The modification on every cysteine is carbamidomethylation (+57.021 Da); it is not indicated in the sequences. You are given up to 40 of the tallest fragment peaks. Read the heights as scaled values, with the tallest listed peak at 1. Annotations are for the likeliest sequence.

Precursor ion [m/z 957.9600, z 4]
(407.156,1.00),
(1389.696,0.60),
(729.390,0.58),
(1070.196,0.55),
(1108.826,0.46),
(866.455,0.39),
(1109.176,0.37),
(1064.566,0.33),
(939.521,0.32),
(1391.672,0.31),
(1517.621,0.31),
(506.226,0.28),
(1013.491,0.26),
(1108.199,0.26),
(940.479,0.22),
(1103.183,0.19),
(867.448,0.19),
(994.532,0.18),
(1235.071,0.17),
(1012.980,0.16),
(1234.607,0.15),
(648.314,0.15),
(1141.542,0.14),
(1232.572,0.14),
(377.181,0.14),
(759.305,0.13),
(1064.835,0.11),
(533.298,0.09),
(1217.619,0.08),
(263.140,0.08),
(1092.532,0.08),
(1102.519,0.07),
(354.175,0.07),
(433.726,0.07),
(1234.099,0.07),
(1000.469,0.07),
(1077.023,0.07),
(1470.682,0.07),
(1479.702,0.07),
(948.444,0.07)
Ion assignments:
- y6, 729.390
- y7, 866.455
- y7++, 433.726
- y8, 994.532
- y17++, 1012.980
- y18++, 1077.023
- y19++, 1141.542
- y21++, 1234.099
- y24++, 1391.672
- y28+++, 1070.196
- y29+++, 1108.199
- b3, 407.156
- b4, 506.226
- b29+++, 1109.176
- YV internal, 263.140
- YVN internal, 377.181
- y21++ isotope, 1234.607
ID: DQYVNPNSQTTLGQEKPSEQEMSEIKHPETINR as its M+1 isotope
Chance of being right: 80%

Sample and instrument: Organism of origin: Homo sapiens. Conditions of this sample: strain: OVISE; material: cultured cells; genotype: ARID1A mutant with tet-inducible wild-type ARID1A; treatment: doxycycline (ARID1A induction); dose: 1 µg/ml; time: 96 h; medium: RPMI 1640 with 10% fetal calf serum. The digesting enzyme was trypsin. Which fragmentation method? HCD.